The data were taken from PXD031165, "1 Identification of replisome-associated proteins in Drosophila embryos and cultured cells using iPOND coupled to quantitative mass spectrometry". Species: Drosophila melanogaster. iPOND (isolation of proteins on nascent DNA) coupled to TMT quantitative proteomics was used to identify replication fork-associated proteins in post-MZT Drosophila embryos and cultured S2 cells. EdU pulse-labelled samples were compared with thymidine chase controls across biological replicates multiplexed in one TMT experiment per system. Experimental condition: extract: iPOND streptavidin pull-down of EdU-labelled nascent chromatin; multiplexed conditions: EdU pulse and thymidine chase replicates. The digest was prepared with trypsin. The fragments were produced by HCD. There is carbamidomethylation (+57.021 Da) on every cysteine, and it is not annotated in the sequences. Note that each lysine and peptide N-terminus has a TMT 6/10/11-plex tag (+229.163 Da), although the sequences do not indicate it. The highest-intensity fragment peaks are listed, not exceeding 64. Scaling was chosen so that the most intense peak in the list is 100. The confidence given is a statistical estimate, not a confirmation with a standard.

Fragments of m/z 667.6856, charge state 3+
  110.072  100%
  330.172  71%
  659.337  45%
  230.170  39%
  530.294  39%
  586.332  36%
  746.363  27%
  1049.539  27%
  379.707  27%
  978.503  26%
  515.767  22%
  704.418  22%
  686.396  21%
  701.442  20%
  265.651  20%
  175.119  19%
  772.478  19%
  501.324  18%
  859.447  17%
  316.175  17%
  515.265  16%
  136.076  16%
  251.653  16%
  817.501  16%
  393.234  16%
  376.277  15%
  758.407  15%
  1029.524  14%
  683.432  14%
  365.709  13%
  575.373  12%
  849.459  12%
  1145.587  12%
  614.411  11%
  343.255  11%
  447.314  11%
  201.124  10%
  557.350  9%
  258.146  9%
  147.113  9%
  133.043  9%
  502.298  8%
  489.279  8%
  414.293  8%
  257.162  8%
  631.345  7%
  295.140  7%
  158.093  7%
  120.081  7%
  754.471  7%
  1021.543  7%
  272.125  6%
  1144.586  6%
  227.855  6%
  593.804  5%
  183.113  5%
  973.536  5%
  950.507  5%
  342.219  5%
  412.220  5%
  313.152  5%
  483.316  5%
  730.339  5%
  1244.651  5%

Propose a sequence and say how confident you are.
  YHEVVGDIICPSQVR, very strong

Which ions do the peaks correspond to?
175.119 [y1 +R] | 489.279 [y4 +SQV] | 586.332 [y5 +P] | 746.363 [y6 +C] | 859.447 [y7 +I] | 1144.586 [y10 +GDI] | 393.234 [b1 +Y] | 530.294 [b2 +H] | 265.651 [b2++] | 659.337 [b3 +E] | 330.172 [b3++] | 758.407 [b4 +V] | 379.707 [b4++] | 1029.524 [b7 +VGD] | 515.265 [b7++] | 158.093 [y1-NH3] | 257.162 [y2-NH3] | 502.298 [a2] | 631.345 [a3] | 272.125 [internal VGD] | 295.140 [internal PSQ-H2O] | 313.152 [internal PSQ] | 412.220 [internal PSQV] | 110.072 [imm H] | 133.043 [imm C(cam)] | 136.076 [imm Y] | 230.170 [intact tag]

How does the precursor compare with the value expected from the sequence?
The theoretical value, m/z 667.6857, yields a relative error of -0.1 ppm.

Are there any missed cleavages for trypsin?
The peptide contains none.

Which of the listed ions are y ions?
y1, y4, y5, y6, y7 and y10.

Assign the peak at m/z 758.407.
m/z: 758.407 | Ion: b4 | Description: the first 4 residues (YHEV), charge 1+